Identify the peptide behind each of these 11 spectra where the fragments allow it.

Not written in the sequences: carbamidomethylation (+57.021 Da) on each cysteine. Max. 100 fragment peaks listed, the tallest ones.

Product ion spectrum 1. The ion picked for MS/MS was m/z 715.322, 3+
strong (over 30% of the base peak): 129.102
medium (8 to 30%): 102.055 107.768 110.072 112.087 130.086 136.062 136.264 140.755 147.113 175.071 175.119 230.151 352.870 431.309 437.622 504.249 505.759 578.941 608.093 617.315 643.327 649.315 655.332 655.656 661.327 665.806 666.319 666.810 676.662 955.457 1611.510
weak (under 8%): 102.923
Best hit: not identified

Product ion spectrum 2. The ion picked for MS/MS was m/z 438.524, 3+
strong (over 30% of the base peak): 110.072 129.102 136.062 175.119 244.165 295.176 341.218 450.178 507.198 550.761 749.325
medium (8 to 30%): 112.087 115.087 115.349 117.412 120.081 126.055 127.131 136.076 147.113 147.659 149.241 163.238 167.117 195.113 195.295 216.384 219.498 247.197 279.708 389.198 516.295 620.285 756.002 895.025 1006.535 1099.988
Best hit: ATS[+79.9663]PKELGCDR (confidence 70%); AT[+79.9663]SPKELGCDR (confidence 30%)
Too few site-determining ions to place the modification firmly.
Peak labels, assuming the first: 175.12 y1+, 450.18 y3+, 507.20 y4+, 620.29 y5+, 749.33 y6+, 112.09 imm R-NH3

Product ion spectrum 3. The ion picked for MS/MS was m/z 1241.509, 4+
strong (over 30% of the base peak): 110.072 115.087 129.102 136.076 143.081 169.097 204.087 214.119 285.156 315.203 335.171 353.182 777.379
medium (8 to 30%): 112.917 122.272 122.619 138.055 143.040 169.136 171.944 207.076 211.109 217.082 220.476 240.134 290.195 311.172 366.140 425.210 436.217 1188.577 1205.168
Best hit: not identified

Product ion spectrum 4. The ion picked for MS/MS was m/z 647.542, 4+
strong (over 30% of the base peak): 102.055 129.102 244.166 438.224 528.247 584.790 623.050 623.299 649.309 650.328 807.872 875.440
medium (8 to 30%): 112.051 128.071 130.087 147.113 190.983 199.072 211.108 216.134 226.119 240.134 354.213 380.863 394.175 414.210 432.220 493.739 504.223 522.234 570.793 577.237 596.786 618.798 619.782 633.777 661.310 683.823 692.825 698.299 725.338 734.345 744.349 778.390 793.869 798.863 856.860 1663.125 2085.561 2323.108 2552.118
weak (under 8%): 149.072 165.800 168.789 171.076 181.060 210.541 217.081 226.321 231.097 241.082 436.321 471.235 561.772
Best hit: unknown

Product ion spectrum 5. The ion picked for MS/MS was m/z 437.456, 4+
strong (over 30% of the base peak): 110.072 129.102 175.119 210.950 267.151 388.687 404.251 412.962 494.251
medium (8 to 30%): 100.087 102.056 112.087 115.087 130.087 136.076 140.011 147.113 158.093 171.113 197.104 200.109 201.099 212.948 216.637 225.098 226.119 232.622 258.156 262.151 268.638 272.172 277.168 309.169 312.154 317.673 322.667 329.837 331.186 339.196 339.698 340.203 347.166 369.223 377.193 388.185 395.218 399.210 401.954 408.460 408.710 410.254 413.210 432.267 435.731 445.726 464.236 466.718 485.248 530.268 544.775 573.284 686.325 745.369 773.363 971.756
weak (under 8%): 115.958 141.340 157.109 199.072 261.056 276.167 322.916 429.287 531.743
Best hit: RPRSHS[+79.9663]M[+15.9949]IHYNPR (confidence 40%); RPRSHSM[+15.9949]IHY[+79.9663]NPR (confidence 35%); RPRS[+79.9663]HSM[+15.9949]IHYNPR (confidence 5%); anything else (confidence 20%)
Too few site-determining ions to place the modification firmly.
Peak labels, assuming the first: 175.12 y1+, 272.17 y2+, 686.33 y5+, 267.15 y6+++, 410.25 b3+, 317.67 b5++, 157.11 y1-H2O+, 158.09 y1-NH3+, 309.17 b5-NH3++, 412.96 precursor-H3PO4++++, 110.07 imm H, 112.09 imm R-NH3, 136.08 imm Y, 413.21 precursor-H3PO4++++ isotope

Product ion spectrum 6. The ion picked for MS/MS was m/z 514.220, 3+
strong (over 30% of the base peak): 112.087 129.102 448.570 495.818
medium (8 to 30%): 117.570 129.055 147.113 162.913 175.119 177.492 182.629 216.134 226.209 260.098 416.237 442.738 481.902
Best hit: not identified

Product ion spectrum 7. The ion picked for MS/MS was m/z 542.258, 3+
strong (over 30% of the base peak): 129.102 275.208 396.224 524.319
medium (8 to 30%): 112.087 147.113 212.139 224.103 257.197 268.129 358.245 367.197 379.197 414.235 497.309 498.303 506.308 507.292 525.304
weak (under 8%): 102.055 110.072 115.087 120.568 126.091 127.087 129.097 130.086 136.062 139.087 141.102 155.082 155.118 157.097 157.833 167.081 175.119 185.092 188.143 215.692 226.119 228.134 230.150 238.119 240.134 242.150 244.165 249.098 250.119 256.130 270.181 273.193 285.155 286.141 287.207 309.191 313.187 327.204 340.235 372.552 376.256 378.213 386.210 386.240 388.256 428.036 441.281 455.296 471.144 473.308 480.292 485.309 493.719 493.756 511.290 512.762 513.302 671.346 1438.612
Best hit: none found

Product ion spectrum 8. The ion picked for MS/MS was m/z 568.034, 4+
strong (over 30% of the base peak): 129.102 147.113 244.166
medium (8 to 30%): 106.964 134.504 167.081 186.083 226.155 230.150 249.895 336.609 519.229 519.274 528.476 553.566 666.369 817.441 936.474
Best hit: not identified

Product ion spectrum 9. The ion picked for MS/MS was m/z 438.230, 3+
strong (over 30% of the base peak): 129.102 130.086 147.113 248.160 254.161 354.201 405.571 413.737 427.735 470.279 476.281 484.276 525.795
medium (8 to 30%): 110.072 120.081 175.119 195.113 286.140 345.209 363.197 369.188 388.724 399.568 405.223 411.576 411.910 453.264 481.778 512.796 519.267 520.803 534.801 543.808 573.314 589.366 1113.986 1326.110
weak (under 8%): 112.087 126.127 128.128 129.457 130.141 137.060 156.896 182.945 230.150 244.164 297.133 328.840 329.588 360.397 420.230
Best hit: no confident match

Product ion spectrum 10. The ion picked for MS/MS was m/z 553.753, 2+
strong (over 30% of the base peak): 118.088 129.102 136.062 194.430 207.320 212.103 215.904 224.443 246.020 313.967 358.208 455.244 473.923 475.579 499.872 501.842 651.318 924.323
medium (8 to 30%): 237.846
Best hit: unassigned

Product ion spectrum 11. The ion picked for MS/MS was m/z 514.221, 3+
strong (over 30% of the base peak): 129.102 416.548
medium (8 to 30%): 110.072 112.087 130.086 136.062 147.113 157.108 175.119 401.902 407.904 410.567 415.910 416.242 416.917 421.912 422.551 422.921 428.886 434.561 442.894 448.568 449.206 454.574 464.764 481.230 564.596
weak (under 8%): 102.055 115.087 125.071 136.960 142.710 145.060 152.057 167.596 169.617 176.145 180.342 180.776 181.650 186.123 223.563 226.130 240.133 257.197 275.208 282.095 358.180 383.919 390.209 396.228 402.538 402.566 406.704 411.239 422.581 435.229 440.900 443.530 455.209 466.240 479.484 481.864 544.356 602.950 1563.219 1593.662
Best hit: no reliable match

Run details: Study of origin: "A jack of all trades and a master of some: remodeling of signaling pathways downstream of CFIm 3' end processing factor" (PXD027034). Organism of origin: Homo sapiens. Note that the instrument was Q Exactive HF.